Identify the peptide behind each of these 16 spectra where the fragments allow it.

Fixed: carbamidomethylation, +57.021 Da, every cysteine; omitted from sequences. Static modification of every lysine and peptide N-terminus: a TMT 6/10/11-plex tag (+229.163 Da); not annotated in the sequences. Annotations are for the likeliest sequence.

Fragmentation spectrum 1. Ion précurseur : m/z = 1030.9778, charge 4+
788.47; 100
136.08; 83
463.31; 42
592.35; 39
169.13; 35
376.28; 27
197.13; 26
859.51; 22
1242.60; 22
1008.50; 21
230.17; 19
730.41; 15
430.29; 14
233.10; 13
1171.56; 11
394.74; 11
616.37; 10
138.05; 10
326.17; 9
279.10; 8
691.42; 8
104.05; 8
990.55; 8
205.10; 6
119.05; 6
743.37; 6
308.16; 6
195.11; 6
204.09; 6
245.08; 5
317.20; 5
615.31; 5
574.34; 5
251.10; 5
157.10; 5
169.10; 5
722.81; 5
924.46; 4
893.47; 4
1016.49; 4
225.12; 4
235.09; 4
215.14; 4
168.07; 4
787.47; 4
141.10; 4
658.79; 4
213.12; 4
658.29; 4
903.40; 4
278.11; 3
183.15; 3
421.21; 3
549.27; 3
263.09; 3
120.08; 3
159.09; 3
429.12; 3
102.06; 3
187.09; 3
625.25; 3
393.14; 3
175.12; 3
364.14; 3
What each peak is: no assignments
Match: unknown

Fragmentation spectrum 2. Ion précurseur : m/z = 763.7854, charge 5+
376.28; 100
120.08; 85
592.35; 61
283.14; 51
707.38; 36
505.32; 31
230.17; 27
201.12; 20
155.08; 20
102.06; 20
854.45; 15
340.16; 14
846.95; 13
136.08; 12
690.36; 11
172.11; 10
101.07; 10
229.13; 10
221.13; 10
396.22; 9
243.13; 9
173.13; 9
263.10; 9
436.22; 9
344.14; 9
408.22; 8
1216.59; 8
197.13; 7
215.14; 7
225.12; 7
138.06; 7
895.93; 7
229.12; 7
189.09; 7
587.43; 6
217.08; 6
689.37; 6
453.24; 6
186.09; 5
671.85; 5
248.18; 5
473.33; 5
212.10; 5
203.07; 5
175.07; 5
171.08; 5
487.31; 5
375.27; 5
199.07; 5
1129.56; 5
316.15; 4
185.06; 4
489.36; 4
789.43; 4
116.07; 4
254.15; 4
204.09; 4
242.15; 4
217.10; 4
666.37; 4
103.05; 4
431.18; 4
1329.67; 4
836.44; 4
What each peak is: no assignments
Match: no reliable match

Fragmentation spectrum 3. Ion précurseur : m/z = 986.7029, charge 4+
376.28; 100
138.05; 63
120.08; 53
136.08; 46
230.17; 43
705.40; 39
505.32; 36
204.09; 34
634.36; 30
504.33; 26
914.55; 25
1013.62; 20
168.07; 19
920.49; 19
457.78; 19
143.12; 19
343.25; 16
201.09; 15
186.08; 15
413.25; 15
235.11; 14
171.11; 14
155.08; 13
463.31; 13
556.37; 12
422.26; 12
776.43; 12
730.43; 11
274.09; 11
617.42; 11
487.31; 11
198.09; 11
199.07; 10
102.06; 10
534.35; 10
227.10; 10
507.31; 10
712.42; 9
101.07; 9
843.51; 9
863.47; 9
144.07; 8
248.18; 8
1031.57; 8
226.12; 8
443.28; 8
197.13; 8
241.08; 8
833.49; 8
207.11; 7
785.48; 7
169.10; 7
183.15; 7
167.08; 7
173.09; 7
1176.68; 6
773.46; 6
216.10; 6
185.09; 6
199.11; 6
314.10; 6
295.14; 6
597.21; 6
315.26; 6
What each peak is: no assignments
Match: none found

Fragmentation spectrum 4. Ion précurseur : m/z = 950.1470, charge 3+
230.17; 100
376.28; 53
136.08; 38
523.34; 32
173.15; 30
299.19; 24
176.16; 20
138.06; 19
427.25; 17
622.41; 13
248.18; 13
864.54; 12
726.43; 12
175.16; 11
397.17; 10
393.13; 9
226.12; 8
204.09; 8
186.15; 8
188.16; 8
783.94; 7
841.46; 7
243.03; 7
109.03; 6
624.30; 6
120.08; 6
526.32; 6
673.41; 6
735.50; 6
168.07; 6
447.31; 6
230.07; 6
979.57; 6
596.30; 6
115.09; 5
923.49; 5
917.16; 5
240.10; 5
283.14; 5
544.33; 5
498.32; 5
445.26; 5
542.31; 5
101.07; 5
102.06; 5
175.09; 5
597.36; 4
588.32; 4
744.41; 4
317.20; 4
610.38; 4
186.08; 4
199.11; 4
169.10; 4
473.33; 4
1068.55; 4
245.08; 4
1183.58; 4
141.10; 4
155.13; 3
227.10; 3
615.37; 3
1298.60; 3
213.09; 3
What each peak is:
* 101.07 = imm Q
* 102.06 = imm E
* 120.08 = imm F
* 230.17 = whole tag
* 376.28 = y1
* 397.17 = b1
* 427.25 = b2-H3PO4
* 523.34 = y2
* 526.32 = b3-H3PO4
* 588.32 = internal DDK
* 596.30 = a3
* 597.36 = b4-H3PO4
* 622.41 = y3
* 624.30 = b3
* 726.43 = y8^2
* 735.50 = y4
* 783.94 = y9^2
* 841.46 = y10^2
* 864.54 = y5
* 917.16 = parent-H3PO4^3
* 979.57 = y6
* 1068.55 = b8-H3PO4
* 1183.58 = b9-H3PO4
* 1298.60 = b10-H3PO4
Match: S[Phospho]QVAELNDDDKDDEIVFK with an M+1 precursor
Reliability: 99%
Bonds covered: 11 of 17

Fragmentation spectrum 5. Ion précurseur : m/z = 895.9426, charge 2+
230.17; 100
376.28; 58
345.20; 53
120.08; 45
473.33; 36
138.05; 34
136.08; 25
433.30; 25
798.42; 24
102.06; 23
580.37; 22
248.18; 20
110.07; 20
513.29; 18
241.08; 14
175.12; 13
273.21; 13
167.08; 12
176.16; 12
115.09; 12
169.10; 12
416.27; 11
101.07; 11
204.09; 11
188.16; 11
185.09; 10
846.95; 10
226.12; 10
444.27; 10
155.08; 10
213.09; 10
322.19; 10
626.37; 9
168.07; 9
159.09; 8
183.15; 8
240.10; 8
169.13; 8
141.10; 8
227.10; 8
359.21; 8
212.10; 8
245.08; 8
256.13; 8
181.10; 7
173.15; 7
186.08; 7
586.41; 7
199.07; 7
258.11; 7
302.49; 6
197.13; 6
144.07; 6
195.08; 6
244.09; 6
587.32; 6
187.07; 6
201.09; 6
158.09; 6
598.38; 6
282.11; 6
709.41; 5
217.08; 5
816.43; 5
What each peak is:
* 102.06 = imm E
* 120.08 = imm F
* 159.09 = imm W
* 230.17 = whole tag
* 345.20 = b1
* 376.28 = y1
* 416.27 = a2
* 433.30 = y2
* 444.27 = b2
* 513.29 = b3-H3PO4
* 580.37 = y3
* 626.37 = b4-H3PO4
* 709.41 = y4
* 798.42 = b6-H3PO4
* 846.95 = parent-H3PO4^2
Match: DVS[Phospho]LGDWEFGK
Reliability: 99%
Bonds covered: 6 of 10

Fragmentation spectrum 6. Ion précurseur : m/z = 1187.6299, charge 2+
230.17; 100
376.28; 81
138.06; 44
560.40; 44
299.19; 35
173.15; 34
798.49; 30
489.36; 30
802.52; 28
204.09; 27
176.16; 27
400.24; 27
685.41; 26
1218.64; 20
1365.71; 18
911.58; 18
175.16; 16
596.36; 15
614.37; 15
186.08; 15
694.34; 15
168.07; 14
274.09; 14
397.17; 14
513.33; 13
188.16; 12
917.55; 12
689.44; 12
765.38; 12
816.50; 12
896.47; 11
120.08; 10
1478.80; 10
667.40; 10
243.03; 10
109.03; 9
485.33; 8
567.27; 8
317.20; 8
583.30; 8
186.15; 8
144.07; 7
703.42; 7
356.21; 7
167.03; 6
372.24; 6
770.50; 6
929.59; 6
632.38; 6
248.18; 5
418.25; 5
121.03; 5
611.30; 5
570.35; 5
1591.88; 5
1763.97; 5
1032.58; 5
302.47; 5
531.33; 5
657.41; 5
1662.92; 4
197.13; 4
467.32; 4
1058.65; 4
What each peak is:
* 120.08 = imm F
* 230.17 = whole tag
* 376.28 = y1
* 397.17 = b1
* 400.24 = b2-H3PO4
* 489.36 = y2
* 513.33 = b3-H3PO4
* 560.40 = y3
* 583.30 = a3
* 611.30 = b3
* 614.37 = b4-H3PO4
* 685.41 = b5-H3PO4
* 689.44 = y4
* 694.34 = b4-H2O
* 765.38 = b5-H2O
* 798.49 = b6-H3PO4
* 802.52 = y5
* 896.47 = b6
* 911.58 = b7-H3PO4
* 917.55 = y6
* 1032.58 = y7
* 1058.65 = b8-H3PO4
* 1218.64 = y9
* 1365.71 = y10
* 1478.80 = y11
* 1591.88 = y12
* 1662.92 = y13
* 1763.97 = y14
Match: S[Phospho]TITALLFGEDDLEALK
Reliability: 90%
Competing matches: ST[Phospho]ITALLFGEDDLEALK (5%)
These differ only in where the modification sits.
Bonds covered: 14 of 16

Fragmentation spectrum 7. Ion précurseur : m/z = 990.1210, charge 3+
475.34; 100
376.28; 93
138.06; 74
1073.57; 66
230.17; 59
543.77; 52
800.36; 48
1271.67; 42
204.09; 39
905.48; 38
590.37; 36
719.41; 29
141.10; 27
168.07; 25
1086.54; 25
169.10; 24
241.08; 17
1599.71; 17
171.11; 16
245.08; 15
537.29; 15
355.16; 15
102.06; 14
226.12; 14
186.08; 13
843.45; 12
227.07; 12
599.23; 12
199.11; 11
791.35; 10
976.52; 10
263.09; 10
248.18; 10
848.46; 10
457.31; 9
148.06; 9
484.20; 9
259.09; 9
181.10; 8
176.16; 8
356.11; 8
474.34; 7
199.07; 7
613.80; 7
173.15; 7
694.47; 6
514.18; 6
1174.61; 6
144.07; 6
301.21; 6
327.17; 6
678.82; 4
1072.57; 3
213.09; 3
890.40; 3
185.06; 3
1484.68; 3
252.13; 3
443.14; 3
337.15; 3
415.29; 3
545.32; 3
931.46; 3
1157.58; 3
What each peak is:
* 102.06 = imm E
* 141.10 = internal PA-CO
* 169.10 = internal PA
* 171.11 = internal PT-CO
* 181.10 = internal PT-H2O
* 199.11 = internal PT
* 213.09 = internal DP
* 226.12 = internal PAG
* 227.07 = internal ED-H2O
* 230.17 = whole tag
* 241.08 = internal EE-H2O
* 245.08 = internal ED
* 259.09 = internal EE
* 301.21 = b1
* 327.17 = internal TPAG
* 355.16 = internal PAGE
* 376.28 = y1
* 457.31 = b2
* 475.34 = y2
* 484.20 = internal PAGEE
* 537.29 = y8^2
* 543.77 = b8^2
* 590.37 = y3
* 599.23 = internal PAGEED
* 613.80 = b10-H3PO4^2
* 719.41 = y4
* 800.36 = b13-H3PO4^2
* 843.45 = b5
* 848.46 = y5
* 905.48 = y6
* 976.52 = y7
* 1073.57 = y8
* 1086.54 = b8
* 1157.58 = b9
* 1174.61 = y9
* 1271.67 = y10
* 1484.68 = b12-H3PO4
* 1599.71 = b13-H3PO4
Match: ARQEEGADAS[Phospho]EEDPTPAGEEDVK
Reliability: 99%
Bonds covered: 15 of 22

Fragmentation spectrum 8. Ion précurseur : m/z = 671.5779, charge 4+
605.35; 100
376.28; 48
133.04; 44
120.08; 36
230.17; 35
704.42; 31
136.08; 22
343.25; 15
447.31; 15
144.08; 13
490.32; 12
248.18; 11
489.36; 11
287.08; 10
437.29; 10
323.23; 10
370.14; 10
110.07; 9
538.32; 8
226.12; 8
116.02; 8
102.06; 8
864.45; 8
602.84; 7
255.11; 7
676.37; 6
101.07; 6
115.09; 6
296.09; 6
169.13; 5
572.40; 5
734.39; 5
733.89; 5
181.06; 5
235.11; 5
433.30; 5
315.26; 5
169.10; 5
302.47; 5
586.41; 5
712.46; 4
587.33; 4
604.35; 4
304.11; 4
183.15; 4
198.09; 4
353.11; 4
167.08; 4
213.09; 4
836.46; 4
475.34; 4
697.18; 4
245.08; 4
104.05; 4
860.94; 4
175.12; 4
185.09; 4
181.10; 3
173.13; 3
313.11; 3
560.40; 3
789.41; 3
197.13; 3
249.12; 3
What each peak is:
* 101.07 = imm Q
* 102.06 = imm E
* 120.08 = imm F
* 133.04 = imm C(cam)
* 230.17 = whole tag
* 315.26 = a1
* 323.23 = y3^2
* 343.25 = b1
* 376.28 = y1
* 437.29 = y5^2
* 489.36 = y2
* 490.32 = b2
* 538.32 = y7^2
* 602.84 = y8^2
* 605.35 = b3
* 676.37 = y9^2
* 704.42 = b4
* 733.89 = y10^2
* 734.39 = y10^2 M+1
* 789.41 = y11-NH3^2
* 836.46 = a5
* 860.94 = y13-H3PO4^2
* 864.45 = b5
Match: LFDVCGS[Phospho]QDFESDLDRLK with an M+1 precursor
Reliability: 99%
Bonds covered: 13 of 17

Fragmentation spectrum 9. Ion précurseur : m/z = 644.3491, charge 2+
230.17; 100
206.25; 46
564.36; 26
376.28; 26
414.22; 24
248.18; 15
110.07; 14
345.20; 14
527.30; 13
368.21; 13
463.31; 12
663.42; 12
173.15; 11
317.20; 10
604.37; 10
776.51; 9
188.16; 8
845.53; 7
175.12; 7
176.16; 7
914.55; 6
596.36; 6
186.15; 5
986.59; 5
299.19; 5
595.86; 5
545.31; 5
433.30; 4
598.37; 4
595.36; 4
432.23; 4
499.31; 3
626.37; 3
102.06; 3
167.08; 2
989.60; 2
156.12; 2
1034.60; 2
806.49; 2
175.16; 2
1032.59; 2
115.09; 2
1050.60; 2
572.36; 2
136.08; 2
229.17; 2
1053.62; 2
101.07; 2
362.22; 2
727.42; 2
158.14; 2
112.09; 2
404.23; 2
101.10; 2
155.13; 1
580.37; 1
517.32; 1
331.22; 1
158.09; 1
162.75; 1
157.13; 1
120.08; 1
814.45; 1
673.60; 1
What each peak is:
* 230.17 = whole tag
* 376.28 = y1
* 414.22 = b2-H3PO4
* 463.31 = y2
* 527.30 = b3-H3PO4
* 564.36 = y3
* 595.36 = parent-H3PO4^2
* 595.86 = parent-H3PO4^2 M+1
* 596.36 = parent-H3PO4^2 M+2
* 626.37 = b4-H3PO4
* 663.42 = y4
* 727.42 = b5-H3PO4
* 776.51 = y5
* 814.45 = b6-H3PO4
Match: S[Phospho]DIVTSK
Reliability: 98%
Bonds covered: 5 of 6

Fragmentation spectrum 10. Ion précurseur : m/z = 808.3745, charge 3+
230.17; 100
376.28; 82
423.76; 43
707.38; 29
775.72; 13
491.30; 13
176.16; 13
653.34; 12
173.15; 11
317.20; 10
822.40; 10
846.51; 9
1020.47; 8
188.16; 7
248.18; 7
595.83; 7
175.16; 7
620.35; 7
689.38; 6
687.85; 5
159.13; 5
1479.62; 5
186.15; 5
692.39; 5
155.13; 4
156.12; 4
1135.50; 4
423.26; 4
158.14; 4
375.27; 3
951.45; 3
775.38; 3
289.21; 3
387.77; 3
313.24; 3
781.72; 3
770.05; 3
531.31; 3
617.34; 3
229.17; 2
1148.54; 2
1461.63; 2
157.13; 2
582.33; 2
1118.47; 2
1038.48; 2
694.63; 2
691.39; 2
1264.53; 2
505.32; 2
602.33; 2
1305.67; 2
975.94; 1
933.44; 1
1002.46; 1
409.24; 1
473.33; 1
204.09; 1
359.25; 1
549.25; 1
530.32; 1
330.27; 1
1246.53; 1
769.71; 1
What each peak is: no assignments
Match: no confident match

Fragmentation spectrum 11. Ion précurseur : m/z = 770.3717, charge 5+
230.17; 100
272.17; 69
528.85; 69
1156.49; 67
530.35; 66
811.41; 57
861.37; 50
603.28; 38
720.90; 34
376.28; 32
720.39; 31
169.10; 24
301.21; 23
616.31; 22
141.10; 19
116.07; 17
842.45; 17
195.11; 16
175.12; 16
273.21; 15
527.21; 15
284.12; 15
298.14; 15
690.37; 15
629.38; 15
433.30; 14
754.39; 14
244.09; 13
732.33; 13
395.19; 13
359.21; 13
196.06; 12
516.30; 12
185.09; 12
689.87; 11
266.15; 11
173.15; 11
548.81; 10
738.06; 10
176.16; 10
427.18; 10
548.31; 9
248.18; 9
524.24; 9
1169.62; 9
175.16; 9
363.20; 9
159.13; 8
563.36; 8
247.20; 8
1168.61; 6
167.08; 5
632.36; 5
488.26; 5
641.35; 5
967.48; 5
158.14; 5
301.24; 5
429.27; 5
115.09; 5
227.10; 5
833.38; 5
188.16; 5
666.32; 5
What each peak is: no assignments
Match: no confident match

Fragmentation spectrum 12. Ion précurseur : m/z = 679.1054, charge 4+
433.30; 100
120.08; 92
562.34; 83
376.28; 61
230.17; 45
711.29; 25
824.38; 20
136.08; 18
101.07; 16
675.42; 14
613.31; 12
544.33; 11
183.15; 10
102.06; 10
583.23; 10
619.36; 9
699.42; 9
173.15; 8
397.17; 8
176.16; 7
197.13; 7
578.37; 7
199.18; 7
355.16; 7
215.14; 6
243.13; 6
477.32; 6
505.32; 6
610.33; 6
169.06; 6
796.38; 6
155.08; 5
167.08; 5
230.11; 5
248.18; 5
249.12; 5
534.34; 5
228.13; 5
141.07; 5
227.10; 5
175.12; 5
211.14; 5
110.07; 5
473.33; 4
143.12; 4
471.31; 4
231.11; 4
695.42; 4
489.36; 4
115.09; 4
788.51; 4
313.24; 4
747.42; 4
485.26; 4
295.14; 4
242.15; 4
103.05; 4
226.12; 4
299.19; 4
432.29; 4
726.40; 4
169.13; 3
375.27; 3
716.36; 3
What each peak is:
* 101.07 = imm Q
* 102.06 = imm E
* 120.08 = imm F
* 215.14 = internal LE-CO
* 227.10 = internal PE
* 230.11 = internal TQ
* 230.17 = whole tag
* 231.11 = internal FT-H2O
* 242.15 = internal QI
* 243.13 = internal LE
* 249.12 = internal FT
* 355.16 = internal PEQ
* 376.28 = y1
* 397.17 = b1
* 433.30 = y2
* 485.26 = b3-H3PO4
* 544.33 = y3-H2O
* 562.34 = y3
* 583.23 = b3
* 613.31 = b4-H3PO4
* 675.42 = y4
* 699.42 = y10^2
* 711.29 = b4
* 726.40 = b5-H3PO4
* 788.51 = y5
* 796.38 = a5
* 824.38 = b5
Match: S[Phospho]GEQIFTQDVRPEQLLEGK with an M+1 precursor
Reliability: 99%
Bonds covered: 10 of 18

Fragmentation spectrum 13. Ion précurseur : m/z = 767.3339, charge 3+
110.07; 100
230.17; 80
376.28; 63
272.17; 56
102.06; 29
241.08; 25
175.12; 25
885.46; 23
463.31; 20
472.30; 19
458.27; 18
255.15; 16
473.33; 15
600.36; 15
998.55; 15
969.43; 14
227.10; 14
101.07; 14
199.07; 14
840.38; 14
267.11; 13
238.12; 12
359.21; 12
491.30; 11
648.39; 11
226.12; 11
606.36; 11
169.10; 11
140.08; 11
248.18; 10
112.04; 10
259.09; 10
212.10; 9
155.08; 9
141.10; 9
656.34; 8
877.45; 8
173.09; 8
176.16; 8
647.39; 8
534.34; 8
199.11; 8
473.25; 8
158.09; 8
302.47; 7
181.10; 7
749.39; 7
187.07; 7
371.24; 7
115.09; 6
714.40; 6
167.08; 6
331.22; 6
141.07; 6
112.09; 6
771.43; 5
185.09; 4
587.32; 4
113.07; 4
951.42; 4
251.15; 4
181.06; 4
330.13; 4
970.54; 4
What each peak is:
* 101.07 = imm Q
* 102.06 = imm E
* 110.07 = imm H
* 112.09 = imm R-NH3
* 158.09 = y1-NH3
* 175.12 = y1
* 230.17 = whole tag
* 255.15 = y2-NH3
* 272.17 = y2
* 331.22 = a1
* 359.21 = b1
* 371.24 = y3
* 458.27 = y4
* 472.30 = b2
* 587.32 = y5
* 600.36 = b3
* 656.34 = y6-H3PO4
* 714.40 = b4
* 771.43 = b5
* 885.46 = b6
* 970.54 = a7
* 998.55 = b7
Match: EIQNGNLHES[Phospho]DS[Phospho]ESVPR
Reliability: 98%
Bonds covered: 12 of 16

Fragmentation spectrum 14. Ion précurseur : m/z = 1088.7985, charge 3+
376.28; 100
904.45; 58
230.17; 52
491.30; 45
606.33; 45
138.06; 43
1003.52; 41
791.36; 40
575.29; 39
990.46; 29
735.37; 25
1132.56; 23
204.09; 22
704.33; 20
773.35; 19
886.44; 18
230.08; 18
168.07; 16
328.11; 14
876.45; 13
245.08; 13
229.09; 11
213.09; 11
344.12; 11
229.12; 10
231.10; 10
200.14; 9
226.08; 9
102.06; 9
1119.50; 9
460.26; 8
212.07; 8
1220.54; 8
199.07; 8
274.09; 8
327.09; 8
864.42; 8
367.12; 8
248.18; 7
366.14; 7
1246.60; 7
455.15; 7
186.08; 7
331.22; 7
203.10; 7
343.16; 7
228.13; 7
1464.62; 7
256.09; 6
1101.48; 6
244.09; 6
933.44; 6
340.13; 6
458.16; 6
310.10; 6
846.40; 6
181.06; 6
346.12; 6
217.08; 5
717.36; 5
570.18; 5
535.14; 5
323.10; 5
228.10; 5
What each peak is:
* 102.06 = imm E
* 199.07 = internal ES-H2O
* 200.14 = internal NI-CO
* 203.10 = internal ET-CO
* 213.09 = internal ET-H2O
* 217.08 = internal ES
* 226.08 = internal EN-H2O
* 228.13 = internal NI
* 229.09 = internal NN
* 229.12 = internal VE
* 230.08 = internal ND
* 230.17 = whole tag
* 231.10 = internal ET
* 244.09 = internal EN
* 245.08 = internal ED
* 328.11 = internal DET-H2O
* 331.22 = b1
* 343.16 = internal VEN
* 344.12 = internal NND
* 346.12 = internal DET
* 376.28 = y1
* 458.16 = internal NNDN
* 460.26 = b2
* 491.30 = y2
* 575.29 = b3
* 606.33 = y3
* 704.33 = b4
* 717.36 = y4-H2O
* 735.37 = y4
* 773.35 = b5-H2O
* 791.36 = b5
* 846.40 = y5-H2O
* 864.42 = y5
* 876.45 = a6
* 886.44 = b6-H2O
* 904.45 = b6
* 933.44 = y6-H3PO4
* 990.46 = y7-H3PO4
* 1003.52 = b7
* 1119.50 = y8-H3PO4
* 1132.56 = b8
* 1220.54 = y9-H3PO4
* 1246.60 = b9
* 1464.62 = y11-H3PO4
Match: TEDESLVENNDNIDETEGS[Phospho]EEDDK
Reliability: 98%
Bonds covered: 14 of 23

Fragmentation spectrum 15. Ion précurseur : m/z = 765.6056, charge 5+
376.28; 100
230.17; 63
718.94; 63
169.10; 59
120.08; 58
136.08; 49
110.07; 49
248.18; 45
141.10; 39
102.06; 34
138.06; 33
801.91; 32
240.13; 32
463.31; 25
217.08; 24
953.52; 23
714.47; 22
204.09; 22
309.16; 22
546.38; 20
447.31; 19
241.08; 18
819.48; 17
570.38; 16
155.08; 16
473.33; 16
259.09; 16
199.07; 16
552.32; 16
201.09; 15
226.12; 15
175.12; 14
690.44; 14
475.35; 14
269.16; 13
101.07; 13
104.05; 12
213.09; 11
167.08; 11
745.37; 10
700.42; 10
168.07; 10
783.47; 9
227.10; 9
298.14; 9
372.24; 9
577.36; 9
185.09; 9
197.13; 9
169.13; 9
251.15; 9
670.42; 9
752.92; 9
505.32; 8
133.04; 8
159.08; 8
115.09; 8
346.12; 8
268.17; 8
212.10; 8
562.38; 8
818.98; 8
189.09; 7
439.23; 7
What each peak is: no assignments
Match: no reliable match

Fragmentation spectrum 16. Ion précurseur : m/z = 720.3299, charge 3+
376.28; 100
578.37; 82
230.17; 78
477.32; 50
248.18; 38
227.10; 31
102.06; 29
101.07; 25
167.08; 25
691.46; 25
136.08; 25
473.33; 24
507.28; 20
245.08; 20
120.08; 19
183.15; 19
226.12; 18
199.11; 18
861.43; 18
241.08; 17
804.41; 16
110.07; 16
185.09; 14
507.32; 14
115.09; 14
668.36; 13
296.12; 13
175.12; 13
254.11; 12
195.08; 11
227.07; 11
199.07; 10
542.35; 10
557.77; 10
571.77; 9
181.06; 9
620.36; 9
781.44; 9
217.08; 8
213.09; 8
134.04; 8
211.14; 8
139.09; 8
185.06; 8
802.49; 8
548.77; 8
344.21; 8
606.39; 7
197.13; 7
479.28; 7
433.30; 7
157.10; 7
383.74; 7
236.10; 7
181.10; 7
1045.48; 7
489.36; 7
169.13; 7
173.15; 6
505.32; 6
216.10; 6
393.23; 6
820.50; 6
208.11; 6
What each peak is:
* 102.06 = imm E
* 136.08 = imm Y
* 230.17 = whole tag
* 344.21 = b2
* 376.28 = y1
* 477.32 = y2
* 479.28 = a3
* 507.28 = b3
* 578.37 = y3
* 620.36 = b4
* 691.46 = y4
* 802.49 = y5-H2O
* 804.41 = b6-H3PO4
* 820.50 = y5
* 861.43 = b7-H3PO4
Match: GGYLS[Phospho]DGDS[Phospho]PELTTK with an M+1 precursor
Reliability: 99%
Bonds covered: 8 of 14

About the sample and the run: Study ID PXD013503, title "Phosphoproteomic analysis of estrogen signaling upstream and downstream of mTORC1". This one is from Homo sapiens. The instrument was Q Exactive.